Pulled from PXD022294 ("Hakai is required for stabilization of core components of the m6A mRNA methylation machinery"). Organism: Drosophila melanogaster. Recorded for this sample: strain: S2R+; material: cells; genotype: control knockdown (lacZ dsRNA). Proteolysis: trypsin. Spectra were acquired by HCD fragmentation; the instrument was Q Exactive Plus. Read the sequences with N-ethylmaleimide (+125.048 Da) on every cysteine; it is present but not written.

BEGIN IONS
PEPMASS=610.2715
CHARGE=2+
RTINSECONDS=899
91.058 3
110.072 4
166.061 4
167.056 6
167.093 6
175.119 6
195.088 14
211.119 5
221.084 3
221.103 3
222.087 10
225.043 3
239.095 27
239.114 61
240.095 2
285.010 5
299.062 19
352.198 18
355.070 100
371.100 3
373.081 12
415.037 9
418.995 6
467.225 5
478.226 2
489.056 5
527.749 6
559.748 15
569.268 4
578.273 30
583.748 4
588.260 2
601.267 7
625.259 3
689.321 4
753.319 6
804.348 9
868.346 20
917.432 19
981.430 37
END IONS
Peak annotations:
- y1, 175.119
- y4, 478.226
- y5, 625.259
- y6, 753.319
- y7, 868.346
- y8, 981.430
- y9++, 559.748
- b2, 239.114
- b3, 352.198
- b4, 467.225
- y6-CH4SO, 689.321
- y7-CH4SO, 804.348
- y8-CH4SO, 917.432
- y9-CH4SO++, 527.749
- b2-H2O, 221.103
- a2, 211.119
- prec-CH4SO++, 578.273
- prec-H2O++, 601.267
- imm H, 110.072
Proposed peptide: THLDQM(+15.99)SSER
Probability: 99%
Modifications: oxidation on M6
Error: -1.2 ppm
Share of listed intensity explained: 51%
Cleavages seen: 7 of 9
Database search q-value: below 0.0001
Observed mass: 1218.528 Da